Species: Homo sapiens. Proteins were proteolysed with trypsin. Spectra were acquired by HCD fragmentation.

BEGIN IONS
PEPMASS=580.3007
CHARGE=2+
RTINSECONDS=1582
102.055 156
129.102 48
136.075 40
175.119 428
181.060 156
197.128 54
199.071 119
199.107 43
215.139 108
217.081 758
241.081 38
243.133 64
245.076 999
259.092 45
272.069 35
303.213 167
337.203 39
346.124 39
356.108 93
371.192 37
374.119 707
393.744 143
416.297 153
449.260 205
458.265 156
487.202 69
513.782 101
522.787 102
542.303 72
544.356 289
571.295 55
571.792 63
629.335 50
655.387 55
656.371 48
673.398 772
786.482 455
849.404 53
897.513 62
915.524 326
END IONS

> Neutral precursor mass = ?
The m/z less the proton mass (1.00728), all multiplied by 2, is 1158.587 Da.

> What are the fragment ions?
[(175.119, "y1 +R"), (303.213, "y2 +K"), (416.297, "y3 +L"), (544.356, "y4 +Q"), (673.398, "y5 +E"), (337.203, "y5++"), (786.482, "y6 +I"), (393.744, "y6++"), (915.524, "y7 +E"), (458.265, "y7++"), (522.787, "y8++ +E"), (245.076, "b2 +DE"), (374.119, "b3 +E"), (487.202, "b4 +I"), (655.387, "y5-H2O"), (656.371, "y5-NH3"), (897.513, "y7-H2O"), (449.260, "y7-H2O++"), (513.782, "y8-H2O++"), (356.108, "b3-H2O"), (217.081, "a2"), (346.124, "a3"), (571.295, "precursor-H2O++"), (571.792, "precursor-NH3++"), (215.139, "int EI-CO"), (241.081, "int EE-H2O"), (243.133, "int EI"), (259.092, "int EE"), (371.192, "int IEQ"), (102.055, "imm E")]

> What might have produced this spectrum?
DEEIEQLKR (firm)

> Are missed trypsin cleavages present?
1, on the C-terminal side of K8.

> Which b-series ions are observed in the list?
b2, b3 and b4.